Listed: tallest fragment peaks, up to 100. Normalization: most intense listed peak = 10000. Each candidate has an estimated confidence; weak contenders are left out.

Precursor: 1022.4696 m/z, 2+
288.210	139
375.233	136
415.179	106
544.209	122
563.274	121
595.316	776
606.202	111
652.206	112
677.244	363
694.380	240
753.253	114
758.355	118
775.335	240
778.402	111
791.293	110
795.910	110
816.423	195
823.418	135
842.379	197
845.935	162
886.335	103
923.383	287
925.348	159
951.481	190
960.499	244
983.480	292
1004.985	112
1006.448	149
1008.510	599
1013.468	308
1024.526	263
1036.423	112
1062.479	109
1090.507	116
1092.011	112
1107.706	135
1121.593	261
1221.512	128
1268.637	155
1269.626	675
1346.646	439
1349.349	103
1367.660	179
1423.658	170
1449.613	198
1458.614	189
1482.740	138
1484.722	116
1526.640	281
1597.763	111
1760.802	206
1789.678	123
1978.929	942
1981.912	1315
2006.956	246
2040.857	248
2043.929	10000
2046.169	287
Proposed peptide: VADEM(+15.99)DVM(+15.99)LGQEVGYSIR
How sure: 99%
Formula: C85H138N22O32S2 | Backbone bonds with an ion: 11 of 17 | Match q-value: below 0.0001 | Protein match: ATP-dependent RNA helicase DHX15 (DHX15, O43143) | Neutral mass: 2042.925 Da
Ions assigned: 375.233 y3; 415.179 b4; 544.209 b5-H2O; 595.316 y5; 677.244 b6; 694.380 y6; 823.418 y7; 951.481 y8; 1008.510 y9; 1013.468 p-H2O^2; 1036.423 b9; 1121.593 y10; 1221.512 b11; 1268.637 y11; 1449.613 b13; 1482.740 y13; 2043.929 p

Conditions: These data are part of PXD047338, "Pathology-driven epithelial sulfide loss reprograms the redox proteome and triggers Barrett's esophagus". Sample origin: Homo sapiens. Recorded for this sample: material: esophageal biopsy. Digestion was done with trypsin. Acquired on timsTOF Pro 2.